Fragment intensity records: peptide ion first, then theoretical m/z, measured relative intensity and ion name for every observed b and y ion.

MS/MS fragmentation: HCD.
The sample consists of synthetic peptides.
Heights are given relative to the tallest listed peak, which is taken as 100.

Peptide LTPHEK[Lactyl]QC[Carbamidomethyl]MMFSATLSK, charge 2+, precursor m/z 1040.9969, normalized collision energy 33
[147.113, 23] <y1>
[215.139, 17] <b2>
[234.145, 100] <y2>
[347.229, 43] <y3>
[448.277, 47] <y4>
[449.251, 12] <b4>
[519.314, 19] <y5>
[578.293, 11] <b5>
[606.346, 39] <y6>
[753.414, 27] <y7>
[778.409, 12] <b6>
[884.455, 18] <y8>
[906.468, 13] <b7>
[1015.495, 7] <y9>

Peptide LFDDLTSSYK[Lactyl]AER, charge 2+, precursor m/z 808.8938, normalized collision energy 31
[175.119, 73] <y1>
[261.160, 37] <b2>
[304.162, 12] <y2>
[375.199, 15] <y3>
[491.214, 31] <b4>
[575.315, 15] <y4>
[721.838, 16] <b12 2+>
[738.378, 25] <y5>
[825.410, 30] <y6>
[912.442, 53] <y7>
[1013.490, 100] <y8>
[1126.574, 28] <y9>
[1241.601, 17] <y10>
[1242.589, 13] <b10>
[1356.628, 40] <y11>

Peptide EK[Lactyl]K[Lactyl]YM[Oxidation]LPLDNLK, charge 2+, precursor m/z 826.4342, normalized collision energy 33
[147.113, 67] <y1>
[260.197, 27] <y2>
[330.166, 33] <b2>
[374.240, 18] <y3>
[489.267, 13] <y4>
[530.282, 10] <b3>
[699.404, 100] <y6>
[812.488, 18] <y7>
[959.523, 26] <y8>
[1122.586, 28] <y9>
[1163.602, 57] <b8>
[1322.702, 12] <y10>

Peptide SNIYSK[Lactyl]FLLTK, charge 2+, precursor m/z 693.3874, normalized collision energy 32
[147.113, 16] <y1>
[202.082, 100] <b2>
[248.160, 13] <y2>
[315.166, 13] <b3>
[361.245, 8] <y3>
[411.260, 1] <y6 2+>
[454.776, 1] <y7 2+>
[474.329, 6] <y4>
[478.230, 7] <b4>
[621.397, 8] <y5>
[821.513, 3] <y6>
[908.545, 27] <y7>
[912.446, 1] <b7>
[1071.609, 34] <y8>

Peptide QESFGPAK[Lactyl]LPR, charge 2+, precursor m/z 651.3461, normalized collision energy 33
[175.119, 100] <y1>
[258.108, 18] <b2>
[272.172, 15] <y2>
[345.140, 4] <b3>
[377.235, 12] <y6 2+>
[385.256, 9] <y3>
[585.372, 5] <y4>
[587.317, 6] <y10 2+>
[656.409, 7] <y5>
[753.462, 35] <y6>
[810.483, 48] <y7>
[957.552, 14] <y8>
[1044.584, 37] <y9>

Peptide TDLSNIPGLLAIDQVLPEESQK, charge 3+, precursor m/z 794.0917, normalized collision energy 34
[147.113, 6] <y1>
[181.605, 11] <y3 2+>
[217.082, 11] <b2>
[275.171, 4] <y2>
[330.166, 10] <b3>
[359.174, 10] <y6 2+>
[362.203, 15] <y3>
[491.246, 11] <y4>
[531.241, 8] <b5>
[620.289, 3] <y5>
[644.325, 28] <b6>
[717.341, 100] <y6>
[798.399, 7] <b8>
[830.425, 44] <y7>
[911.483, 13] <b9>
[929.494, 10] <y8>
[1024.567, 5] <b10>
[1057.552, 5] <y9>
[1095.604, 8] <b11>
[1172.579, 15] <y10>
[1285.663, 7] <y11>
[1356.701, 4] <y12>

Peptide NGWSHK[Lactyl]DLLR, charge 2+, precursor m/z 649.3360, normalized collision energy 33
[172.072, 11] <b2>
[175.119, 39] <y1>
[288.203, 6] <y2>
[358.151, 20] <b3>
[401.287, 31] <y3>
[427.248, 35] <y6 2+>
[445.183, 4] <b4>
[470.764, 29] <y7 2+>
[516.314, 25] <y4>
[563.804, 14] <y8 2+>
[582.242, 3] <b5>
[592.315, 23] <y9 2+>
[716.430, 51] <y5>
[782.358, 4] <b6>
[853.489, 50] <y6>
[897.385, 7] <b7>
[940.521, 100] <y7>
[1010.469, 3] <b8>
[1123.553, 2] <b9>
[1126.600, 9] <y8>
[1183.622, 4] <y9>

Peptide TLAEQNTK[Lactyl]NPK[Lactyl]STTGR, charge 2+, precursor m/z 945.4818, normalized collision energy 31
[175.119, 33] <y1>
[215.139, 33] <b2>
[232.140, 3] <y2>
[286.176, 32] <b3>
[333.188, 16] <y3>
[415.219, 7] <b4>
[434.236, 64] <y4>
[521.268, 34] <y5>
[543.277, 4] <b5>
[657.320, 7] <b6>
[721.384, 6] <y6>
[728.868, 1] <b12 2+>
[758.368, 5] <b7>
[818.437, 100] <y7>
[829.915, 7] <b14 2+>
[932.480, 39] <y8>
[958.484, 3] <b8>
[1132.596, 20] <y9>
[1233.643, 16] <y10>
[1347.686, 33] <y11>
[1475.745, 9] <y12>
[1604.787, 8] <y13>
[1675.825, 2] <y14>

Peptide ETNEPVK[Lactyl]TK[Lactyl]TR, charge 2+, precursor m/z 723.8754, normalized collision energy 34
[175.119, 7] <y1>
[231.098, 3] <b2>
[276.167, 4] <y2>
[345.140, 5] <b3>
[389.227, 1] <y5 2+>
[435.714, 1] <b7 2+>
[438.761, 1] <y6 2+>
[474.183, 2] <b4>
[476.283, 7] <y3>
[487.287, 18] <y7 2+>
[577.330, 23] <y4>
[670.304, 1] <b6>
[777.446, 28] <y5>
[870.420, 1] <b7>
[876.515, 11] <y6>
[973.568, 100] <y7>
[1102.610, 10] <y8>
[1216.653, 8] <y9>

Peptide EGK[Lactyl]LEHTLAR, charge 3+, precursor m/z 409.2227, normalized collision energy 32
[175.119, 34] <y1>
[180.124, 1] <y3 2+>
[187.071, 2] <b2>
[230.648, 2] <y4 2+>
[246.156, 22] <y2>
[299.177, 83] <y5 2+>
[359.240, 32] <y3>
[363.698, 39] <y6 2+>
[383.690, 2] <b6 2+>
[420.240, 100] <y7 2+>
[460.288, 82] <y4>
[490.756, 1] <b8 2+>
[520.298, 17] <y8 2+>
[548.809, 19] <y9 2+>
[597.347, 37] <y5>
[726.389, 15] <y6>
[839.473, 4] <y7>